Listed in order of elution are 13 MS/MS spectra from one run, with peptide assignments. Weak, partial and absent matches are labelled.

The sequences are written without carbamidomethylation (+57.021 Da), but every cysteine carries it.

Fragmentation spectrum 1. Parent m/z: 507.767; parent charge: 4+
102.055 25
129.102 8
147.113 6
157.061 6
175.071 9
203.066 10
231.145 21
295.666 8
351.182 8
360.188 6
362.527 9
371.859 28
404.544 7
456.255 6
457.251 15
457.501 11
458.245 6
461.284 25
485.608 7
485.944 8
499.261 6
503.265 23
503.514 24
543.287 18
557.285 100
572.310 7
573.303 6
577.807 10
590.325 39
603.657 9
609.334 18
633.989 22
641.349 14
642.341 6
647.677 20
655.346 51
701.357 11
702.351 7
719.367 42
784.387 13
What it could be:
  SDLEERRQVPVEEARSK, 0.99
Chemical formula: C83H142N28O31
Intensity explained: 84%
Bond coverage: 8 of 16
Protein match: Ras-related protein Ral-B (RALB, P11234)
Protein positions: 130-146
Fragment annotation:
  557.285 b9++
  655.346 b11++
  719.367 y6+
  590.325 y5+
  371.859 b9+++
  461.284 y4+
  102.055 E immonium
  503.514 parent-NH3++++
  503.265 parent-H2O++++
  231.145 y4++
  647.677 y16+++
  609.334 y15+++
  457.251 y15++++
  641.349 y11-NH3++
  784.387 b13++
  701.357 y6-H2O+
  457.501 y15++++ isotope
  203.066 b2+
  175.071 a2+
  485.944 y12+++ isotope
  129.102 y1-H2O+
  351.182 y6-H2O++
  295.666 y5++
  572.310 y5-H2O+
  485.608 y12+++
  360.188 y6++
  458.245 y8++
  147.113 y1+
  573.303 y5-NH3+

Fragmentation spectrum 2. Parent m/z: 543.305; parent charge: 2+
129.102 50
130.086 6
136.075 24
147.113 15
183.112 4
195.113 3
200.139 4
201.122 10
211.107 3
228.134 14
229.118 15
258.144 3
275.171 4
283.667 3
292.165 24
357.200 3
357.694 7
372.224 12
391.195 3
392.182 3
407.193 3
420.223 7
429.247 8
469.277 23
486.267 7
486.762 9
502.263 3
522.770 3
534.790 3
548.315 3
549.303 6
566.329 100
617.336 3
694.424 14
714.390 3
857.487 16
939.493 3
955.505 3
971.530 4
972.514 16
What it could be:
  LN(+0.98)YKPPPQK, 0.99
Chemical formula: C51H80N12O14
Intensity explained: 88%
Bond coverage: 8 of 8
Protein match: Rho GDP-dissociation inhibitor 2 (ARHGDIB, P52566)
Protein positions: 22-30
Fragment annotation:
  566.329 y5+
  129.102 y1-H2O+
  292.165 int YK
  136.075 Y immonium
  469.277 y4+
  857.487 y7+
  972.514 y8+
  229.118 b2+
  147.113 y1+
  694.424 y6+
  372.224 y3+
  201.122 a2+
  486.762 y8++
  429.247 y7++
  420.223 int PPPQ
  357.694 b6++
  130.086 y1-NH3+
  549.303 y5-NH3+
  275.171 y2+
  939.493 b8+
  392.182 b3+
  534.790 parent-NH3++
  258.144 y2-NH3+
  502.263 b4-H2O+
  195.113 int PP
  283.667 y5++
  407.193 int N(+0.98)YK
  211.107 b2-H2O+

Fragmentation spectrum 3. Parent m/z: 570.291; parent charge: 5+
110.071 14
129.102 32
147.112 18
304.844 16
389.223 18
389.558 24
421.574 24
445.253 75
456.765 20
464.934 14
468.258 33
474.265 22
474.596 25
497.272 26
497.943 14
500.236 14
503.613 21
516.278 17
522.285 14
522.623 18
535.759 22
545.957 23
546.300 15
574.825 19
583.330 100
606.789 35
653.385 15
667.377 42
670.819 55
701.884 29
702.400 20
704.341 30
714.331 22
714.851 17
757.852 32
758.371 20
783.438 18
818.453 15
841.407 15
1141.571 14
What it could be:
  SRLRRQDVPGPASSGAAAASAHAADWNK, 0.90
Chemical formula: C119H191N43O39
Intensity explained: 78%
Bond coverage: 13 of 27
Protein match: Uveal autoantigen with coiled-coil domains and ankyrin repeats (UACA, Q9BZF9)
Protein positions: 6-33
Fragment annotation:
  583.330 b10++
  445.253 b12+++
  670.819 y14++
  667.377 b12++
  606.789 y12++
  757.852 y16++
  129.102 y1-H2O+
  704.341 y6+
  701.884 b13-H2O++
  474.596 b13+++ isotope
  421.574 b11+++
  389.558 b10+++ isotope
  545.957 b16+++
  714.331 y15++
  474.265 b13+++
  535.759 y10++
  456.765 b7++
  574.825 b10-NH3++
  389.223 b10+++
  147.112 y1+
  522.623 b15+++ isotope
  304.844 b7+++
  818.453 b16++
  546.300 b9-NH3++
  841.407 y7+
  500.236 y9++
  110.071 H immonium
  522.285 b15+++

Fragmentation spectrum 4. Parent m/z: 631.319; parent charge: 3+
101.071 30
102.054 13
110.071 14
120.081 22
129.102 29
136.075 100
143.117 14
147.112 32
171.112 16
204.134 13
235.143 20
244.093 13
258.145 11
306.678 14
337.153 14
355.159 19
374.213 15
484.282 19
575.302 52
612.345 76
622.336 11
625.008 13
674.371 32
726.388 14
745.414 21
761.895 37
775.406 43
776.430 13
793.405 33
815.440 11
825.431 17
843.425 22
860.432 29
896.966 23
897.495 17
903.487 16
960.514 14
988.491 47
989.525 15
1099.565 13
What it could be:
  VRIDQYQGADAVGLEEK isolated at M+1, 0.60
  VRIDQYQ(+0.98)GADAVGLEEK, 0.25
The 1 Da shift has two readings: isotope or deamidation.
Protein match: Thioredoxin-like protein 1 (TXNL1, O43396)
Protein positions: 86-102
Fragment annotation (top candidate):
  136.075 Y immonium
  612.345 b5+
  575.302 y5+
  988.491 y10+
  775.406 b6+
  674.371 y6+
  147.112 y1+
  101.071 Q immonium
  860.432 y8+
  129.102 y1-H2O+
  120.081 b2-NH3++
  745.414 y7+
  484.282 b4+
  171.112 int AV
  143.117 int AV-CO
  306.678 b5++
  244.093 int DQ
  102.054 E immonium
  258.145 y2-H2O+

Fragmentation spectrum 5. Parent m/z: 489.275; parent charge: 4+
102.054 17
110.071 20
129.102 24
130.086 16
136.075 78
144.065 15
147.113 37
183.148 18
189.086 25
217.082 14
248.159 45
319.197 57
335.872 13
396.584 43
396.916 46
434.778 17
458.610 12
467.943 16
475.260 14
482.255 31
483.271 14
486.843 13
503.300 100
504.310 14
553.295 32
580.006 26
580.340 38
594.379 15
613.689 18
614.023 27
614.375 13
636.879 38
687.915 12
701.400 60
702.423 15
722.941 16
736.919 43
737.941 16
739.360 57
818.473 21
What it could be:
  DTLLRLRHPLGEAYATK, 0.99
Chemical formula: C87H144N26O25
Intensity explained: 75%
Bond coverage: 11 of 16
Protein match: Haloacid dehalogenase-like hydrolase domain-containing protein 3 (HDHD3, Q9BSH5)
Protein positions: 16-32
Fragment annotation:
  503.300 b8++
  136.075 Y immonium
  701.400 b12++
  319.197 y3+
  739.360 y7+
  248.159 y2+
  736.919 b13++
  636.879 b11++
  580.340 y15+++ isotope
  147.113 y1+
  553.295 y5+
  482.255 y4+
  614.023 y16+++ isotope
  580.006 y15+++
  189.086 a2+
  129.102 y1-H2O+
  110.071 H immonium
  613.689 y16+++
  102.054 E immonium
  434.778 b7++
  130.086 y1-NH3+
  467.943 b12+++
  475.260 y9++
  217.082 b2+
  335.872 b8+++

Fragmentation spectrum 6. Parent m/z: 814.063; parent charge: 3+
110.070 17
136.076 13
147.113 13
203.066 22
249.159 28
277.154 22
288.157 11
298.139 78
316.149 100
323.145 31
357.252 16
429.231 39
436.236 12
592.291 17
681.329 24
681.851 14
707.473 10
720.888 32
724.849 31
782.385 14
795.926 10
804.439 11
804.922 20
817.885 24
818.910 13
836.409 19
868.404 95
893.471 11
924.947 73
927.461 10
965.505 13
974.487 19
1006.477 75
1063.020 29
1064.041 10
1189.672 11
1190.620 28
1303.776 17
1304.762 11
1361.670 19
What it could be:
  DSIIYLTADSPNVM(+15.99)TTFRHDK, 0.90
Chemical formula: C106H166N28O36S
Intensity explained: 72%
Bond coverage: 9 of 20
Protein match: tRNA methyltransferase 10 homolog C (TRMT10C, Q7L0Y3)
Protein positions: 285-305
Fragment annotation:
  316.149 b3+
  868.404 y15++
  298.139 b3-H2O+
  1006.477 y17++
  924.947 y16++
  429.231 b4+
  724.849 y12++
  1063.020 y18++
  249.159 int IY-CO
  817.885 y14++
  681.329 y11++
  203.066 b2+
  277.154 int IY
  974.487 b9-H2O+
  1361.670 y11+
  836.409 y15-CH4SO++
  592.291 b5+
  110.070 H immonium
  147.113 y1+
  136.076 Y immonium
  288.157 a3+

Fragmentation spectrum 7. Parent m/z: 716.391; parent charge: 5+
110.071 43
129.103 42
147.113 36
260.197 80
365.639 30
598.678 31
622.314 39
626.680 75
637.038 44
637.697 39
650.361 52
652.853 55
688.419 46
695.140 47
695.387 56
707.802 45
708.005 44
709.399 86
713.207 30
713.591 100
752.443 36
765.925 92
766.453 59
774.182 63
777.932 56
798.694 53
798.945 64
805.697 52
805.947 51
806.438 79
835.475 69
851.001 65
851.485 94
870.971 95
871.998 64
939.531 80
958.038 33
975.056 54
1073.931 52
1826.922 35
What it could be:
  RLHEVGRTEPELLVAHAYTRYLGDLSGGQVLK, 0.60
  other, 0.40
Fragment annotation:
  870.971 y16++
  765.925 b13++
  260.197 y2+
  806.438 b14-H2O++
  110.071 H immonium
  129.103 y1-H2O+
  147.113 y1+

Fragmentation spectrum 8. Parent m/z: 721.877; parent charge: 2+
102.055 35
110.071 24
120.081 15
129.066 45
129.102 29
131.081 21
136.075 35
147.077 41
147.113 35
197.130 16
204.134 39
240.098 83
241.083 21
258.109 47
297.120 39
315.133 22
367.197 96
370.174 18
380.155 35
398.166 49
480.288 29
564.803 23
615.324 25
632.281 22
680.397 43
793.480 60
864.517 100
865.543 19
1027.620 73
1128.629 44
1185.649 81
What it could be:
  EQGTYALSLIYGK, 0.99
Chemical formula: C66H103N15O21
Intensity explained: 68%
Bond coverage: 8 of 12
Protein match: Tyrosine-protein kinase ZAP-70 (ZAP70, P43403)
Protein positions: 194-206
Fragment annotation:
  864.517 y8+
  367.197 y3+
  240.098 b2-H2O+
  1185.649 y11+
  793.480 y7+
  398.166 b4-H2O+
  258.109 b2+
  1128.629 y10+
  680.397 y6+
  297.120 b3-H2O+
  204.134 y2+
  147.113 y1+
  102.055 a1+
  136.075 Y immonium
  129.102 y1-H2O+
  315.133 b3+
  241.083 b2-NH3+

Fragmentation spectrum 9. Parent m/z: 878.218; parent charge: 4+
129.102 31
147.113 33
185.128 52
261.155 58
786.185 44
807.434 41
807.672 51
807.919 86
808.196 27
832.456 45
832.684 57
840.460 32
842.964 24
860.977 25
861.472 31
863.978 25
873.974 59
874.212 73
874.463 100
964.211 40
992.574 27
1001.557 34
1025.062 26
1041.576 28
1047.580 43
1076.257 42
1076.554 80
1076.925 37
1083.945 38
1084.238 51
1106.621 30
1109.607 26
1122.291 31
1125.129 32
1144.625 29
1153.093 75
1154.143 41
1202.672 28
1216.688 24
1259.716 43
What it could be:
  ALVSHNGSLINVGSLLQRAEQQDSGRLYLENK, 0.60
  other, 0.40
Fragment annotation:
  1153.093 y20++
  873.974 parent-NH3++++
  261.155 y2+
  185.128 b2+
  147.113 y1+
  861.472 b9-H2O+
  129.102 y1-H2O+

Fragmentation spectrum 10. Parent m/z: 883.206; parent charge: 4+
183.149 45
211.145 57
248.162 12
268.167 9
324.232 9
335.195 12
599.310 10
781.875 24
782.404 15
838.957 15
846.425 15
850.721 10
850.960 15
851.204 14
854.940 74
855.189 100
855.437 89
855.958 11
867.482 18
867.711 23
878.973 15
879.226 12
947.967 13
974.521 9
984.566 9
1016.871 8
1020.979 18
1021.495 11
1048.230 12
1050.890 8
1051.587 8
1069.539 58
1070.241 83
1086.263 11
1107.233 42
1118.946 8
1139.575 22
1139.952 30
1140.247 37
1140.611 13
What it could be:
  LPIGTQQIRVGVVQFSDEPRTM(+15.99)FSLDTYSTK, 0.90
Chemical formula: C156H249N41O50S
Intensity explained: 58%
Bond coverage: 8 of 30
Protein match: Collagen alpha-3(VI) chain (COL6A3, P12111)
Protein positions: 272-302
Fragment annotation:
  855.189 y30++++ isotope
  855.437 y30++++ 2nd isotope
  854.940 y30++++
  1069.539 y28+++
  211.145 b2+
  183.149 a2+
  1107.233 y29+++
  781.875 y13++
  1139.575 y30+++
  1020.979 y17++
  335.195 y3+
  248.162 y2+
  599.310 y5+
  268.167 int PIG
  324.232 b3+

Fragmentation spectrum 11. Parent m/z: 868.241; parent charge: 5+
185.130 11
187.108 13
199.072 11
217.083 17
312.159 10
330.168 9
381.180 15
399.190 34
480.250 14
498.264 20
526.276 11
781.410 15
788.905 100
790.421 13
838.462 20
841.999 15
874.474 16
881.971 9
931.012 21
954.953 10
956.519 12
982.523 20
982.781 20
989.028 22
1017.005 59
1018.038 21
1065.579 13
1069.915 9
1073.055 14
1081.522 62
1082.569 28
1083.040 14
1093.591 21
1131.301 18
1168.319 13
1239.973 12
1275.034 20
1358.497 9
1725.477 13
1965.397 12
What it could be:
  ESISVSSEQLAQFRSLLSNVEGDNAVPM(+15.99)QHNNRPTQPLK, 0.60
  other, 0.40
Fragment annotation:
  788.905 y13++
  1081.522 y19++
  1017.005 y18++
  399.190 b4-H2O+
  498.264 b5-H2O+
  217.083 b2+
  187.108 int SV
  526.276 y13+++
  199.072 b2-H2O+
  185.130 int LA
  312.159 b3-H2O+
  330.168 b3+

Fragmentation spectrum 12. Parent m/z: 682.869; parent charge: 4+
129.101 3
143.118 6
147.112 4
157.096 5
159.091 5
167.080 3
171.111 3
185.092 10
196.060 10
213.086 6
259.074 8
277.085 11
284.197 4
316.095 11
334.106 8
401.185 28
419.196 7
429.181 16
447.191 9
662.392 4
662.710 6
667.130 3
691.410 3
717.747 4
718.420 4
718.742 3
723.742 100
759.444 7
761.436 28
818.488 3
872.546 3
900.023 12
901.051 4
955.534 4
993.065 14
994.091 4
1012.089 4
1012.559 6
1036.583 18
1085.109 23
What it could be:
  EM(+15.99)GIIPSWGGTTRLVEIIGSRQALK, 0.90
Chemical formula: C120H202N34O36S
Intensity explained: 78%
Bond coverage: 9 of 24
Protein match: Ethylmalonyl-CoA decarboxylase (ECHDC1, Q9NTX5)
Protein positions: 186-210
Fragment annotation:
  723.742 y20+++
  761.436 y21+++
  1085.109 y20++
  1036.583 y19++
  429.181 b4-H2O+
  993.065 y18++
  900.023 y17++
  316.095 b3-H2O+
  277.085 b2+
  185.092 int PS
  447.191 b4+
  334.106 b3+
  259.074 b2-H2O+
  759.444 y7+
  419.196 a4+
  143.118 int GI-CO
  213.086 b2-CH4SO+
  159.091 W immonium
  157.096 int PS-CO
  147.112 y1+
  284.197 int GII
  129.101 y1-H2O+
  167.080 int PS-H2O
  171.111 int GI

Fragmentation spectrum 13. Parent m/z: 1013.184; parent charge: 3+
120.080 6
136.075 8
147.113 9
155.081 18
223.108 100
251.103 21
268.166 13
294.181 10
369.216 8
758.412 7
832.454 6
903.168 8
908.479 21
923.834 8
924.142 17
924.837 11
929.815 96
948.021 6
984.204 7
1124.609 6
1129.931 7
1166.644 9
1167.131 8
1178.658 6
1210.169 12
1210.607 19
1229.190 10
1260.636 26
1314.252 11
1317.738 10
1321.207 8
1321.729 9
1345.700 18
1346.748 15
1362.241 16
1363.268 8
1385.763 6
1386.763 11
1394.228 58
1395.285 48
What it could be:
  SYPGLTSYLVRVVSTNYNQHAM(+15.99)VFFK, 0.60
  other, 0.40
Fragment annotation:
  223.108 a2+
  929.815 y24+++
  1394.228 y24++
  1260.636 y21++
  251.103 b2+
  1345.700 y23++
  268.166 int PGL
  294.181 y2+
  147.113 y1+
  136.075 Y immonium
  369.216 int PGLT
  120.080 F immonium

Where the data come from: The origin of the sample is Homo sapiens. The digesting enzyme was trypsin. Tandem mass spectra were obtained by HCD.